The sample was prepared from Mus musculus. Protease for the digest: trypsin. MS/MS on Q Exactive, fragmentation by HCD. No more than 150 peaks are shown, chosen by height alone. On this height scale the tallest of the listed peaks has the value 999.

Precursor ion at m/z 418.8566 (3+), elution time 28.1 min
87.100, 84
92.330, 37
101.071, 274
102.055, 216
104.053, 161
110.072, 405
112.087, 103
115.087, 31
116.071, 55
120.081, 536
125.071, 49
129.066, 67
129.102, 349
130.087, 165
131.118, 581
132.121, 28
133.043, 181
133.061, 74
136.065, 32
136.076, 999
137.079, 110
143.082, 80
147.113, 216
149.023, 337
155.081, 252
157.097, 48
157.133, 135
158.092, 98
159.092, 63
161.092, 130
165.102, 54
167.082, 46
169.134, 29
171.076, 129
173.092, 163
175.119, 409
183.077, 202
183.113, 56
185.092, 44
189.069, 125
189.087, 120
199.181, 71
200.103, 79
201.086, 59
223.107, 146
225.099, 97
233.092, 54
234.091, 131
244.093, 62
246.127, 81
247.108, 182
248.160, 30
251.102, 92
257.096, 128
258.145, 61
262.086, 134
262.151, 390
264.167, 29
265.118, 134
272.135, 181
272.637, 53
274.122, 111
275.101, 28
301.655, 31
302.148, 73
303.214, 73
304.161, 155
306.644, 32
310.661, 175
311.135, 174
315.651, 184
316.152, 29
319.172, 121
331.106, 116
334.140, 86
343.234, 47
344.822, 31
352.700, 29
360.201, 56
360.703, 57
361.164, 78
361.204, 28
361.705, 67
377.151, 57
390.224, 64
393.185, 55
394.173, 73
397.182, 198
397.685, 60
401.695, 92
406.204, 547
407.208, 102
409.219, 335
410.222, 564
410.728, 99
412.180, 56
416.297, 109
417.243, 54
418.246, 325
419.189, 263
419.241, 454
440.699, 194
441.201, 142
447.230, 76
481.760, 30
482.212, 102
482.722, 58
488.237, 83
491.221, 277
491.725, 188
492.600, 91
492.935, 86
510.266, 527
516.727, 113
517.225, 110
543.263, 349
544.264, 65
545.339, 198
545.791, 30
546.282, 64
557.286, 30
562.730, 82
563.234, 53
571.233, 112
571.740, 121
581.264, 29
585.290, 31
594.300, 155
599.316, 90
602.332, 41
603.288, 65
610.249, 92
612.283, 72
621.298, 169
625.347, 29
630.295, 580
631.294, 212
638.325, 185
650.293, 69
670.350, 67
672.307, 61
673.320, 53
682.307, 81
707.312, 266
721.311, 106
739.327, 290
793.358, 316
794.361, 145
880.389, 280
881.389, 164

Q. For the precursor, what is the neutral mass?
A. 1253.548 Da, obtained as 3 × (m/z − 1.00728).

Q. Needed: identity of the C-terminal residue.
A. Residue: arginine (R).

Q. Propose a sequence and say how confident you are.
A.
#1 LC(cam)TSYSHSGSR, 99%

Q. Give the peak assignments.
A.
110.072	Imm-H
112.087	Imm-R-NH3
133.043	Imm-C(cam)
136.076	Imm-Y
137.079	Imm-Y isotope
158.092	y1-NH3
175.119	y1
246.127	a2
262.151	y2
272.135	y5++
272.637	y5++ isotope
274.122	b2
302.148	y3-NH3
306.644	y6-H2O++
315.651	y6++
316.152	y6++ isotope
319.172	y3
397.182	y7++
397.685	y7++ isotope
406.204	y4
407.208	y4 isotope
440.699	y8++
441.201	y8++ isotope
482.212	y9-H2O++
491.221	y9++
491.725	y9++ isotope
543.263	y5
544.264	y5 isotope
562.730	y10-NH3++
563.234	y10-NH3++ isotope
571.233	y10++
571.740	y10++ isotope
612.283	y6-H2O
630.295	y6
631.294	y6 isotope
793.358	y7
794.361	y7 isotope
880.389	y8
881.389	y8 isotope

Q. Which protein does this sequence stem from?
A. Golgi SNAP receptor complex member 1 (Gosr1, O88630), residues 33 to 43.

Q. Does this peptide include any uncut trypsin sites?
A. Zero missed sites.

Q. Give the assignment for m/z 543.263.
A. Assignment for m/z 543.263: y5, i.e. the last 5 residues (HSGSR), charge 1+.